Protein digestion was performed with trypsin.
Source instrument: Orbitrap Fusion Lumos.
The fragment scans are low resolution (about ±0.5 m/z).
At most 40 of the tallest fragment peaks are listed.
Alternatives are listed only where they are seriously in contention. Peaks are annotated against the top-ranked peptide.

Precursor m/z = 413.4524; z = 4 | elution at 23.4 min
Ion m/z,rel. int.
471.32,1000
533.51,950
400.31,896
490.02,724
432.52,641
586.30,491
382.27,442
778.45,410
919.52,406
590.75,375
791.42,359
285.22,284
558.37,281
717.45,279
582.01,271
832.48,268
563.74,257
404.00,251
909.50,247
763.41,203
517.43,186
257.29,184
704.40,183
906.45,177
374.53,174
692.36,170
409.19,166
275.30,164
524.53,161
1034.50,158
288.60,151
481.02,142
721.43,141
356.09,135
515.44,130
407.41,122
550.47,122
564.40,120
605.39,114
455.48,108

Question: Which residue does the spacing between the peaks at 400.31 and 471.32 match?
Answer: It works out to 71.01, which fits alanine (A) (residue mass 71.04).

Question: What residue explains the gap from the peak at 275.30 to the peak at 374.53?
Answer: The residue matching the gap of 99.23 is valine (V), residue mass 99.07.

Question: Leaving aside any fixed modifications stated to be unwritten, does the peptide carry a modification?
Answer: No reportable modification.

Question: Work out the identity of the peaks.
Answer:
- y2, 275.30
- y3, 374.53
- y7^2+, 432.52
- y8^2+, 490.02
- y9^2+, 533.51
- y9^3+, 356.09
- y10^2+, 590.75
- b2, 285.22
- b3, 400.31
- b4, 471.32
- b5, 586.30
- y8-H2O^2+, 481.02
- y9-H2O^2+, 524.53
- y10-H2O^2+, 582.01
- b3-H2O, 382.27
- a5, 558.37
- y2-H2O or a2, 257.29
- parent-H2O^4+, 409.19

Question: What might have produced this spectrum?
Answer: HFDADSDDRFAVKK (confidence 99%)